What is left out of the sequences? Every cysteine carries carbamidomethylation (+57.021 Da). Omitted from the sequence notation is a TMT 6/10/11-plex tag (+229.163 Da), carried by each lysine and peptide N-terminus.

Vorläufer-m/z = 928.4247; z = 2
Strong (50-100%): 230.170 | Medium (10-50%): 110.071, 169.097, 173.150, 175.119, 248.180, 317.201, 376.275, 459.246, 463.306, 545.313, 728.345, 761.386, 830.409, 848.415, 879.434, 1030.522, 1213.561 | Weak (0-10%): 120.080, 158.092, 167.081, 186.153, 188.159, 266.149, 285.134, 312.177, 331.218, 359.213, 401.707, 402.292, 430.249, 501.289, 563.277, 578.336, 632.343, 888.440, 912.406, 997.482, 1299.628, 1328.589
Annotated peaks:
  110.07 imm. H
  120.08 imm. F
  158.09 y1-NH3
  175.12 y1
  230.17 whole tag
  285.13 int(FH)
  312.18 y2
  317.20 b1
  402.29 a2
  459.25 y3
  545.31 b3
  632.34 b4
  728.35 y6
  761.39 b5
  830.41 b6-H2O
  848.42 b6
  879.43 prec-H3PO4++
  997.48 y9-H3PO4
  1030.52 b8-H3PO4
  1213.56 y11-H3PO4
  1299.63 b11-H3PO4
  1328.59 y12-H3PO4
Leading candidate: SLDSESIS(ph)PGDFHR - 98%
Modifications: phosphorylation on S8
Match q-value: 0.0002
Taxon: Homo sapiens
Precursor neutral mass: 1854.835 Da

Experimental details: In terms of species, the sample is from Homo sapiens. Sample conditions: strain: HuCCT1; material: biliary tract cancer cells; extract: IMAC phosphopeptide enrichment. enzyme=trypsin. MS/MS acquired on Q Exactive.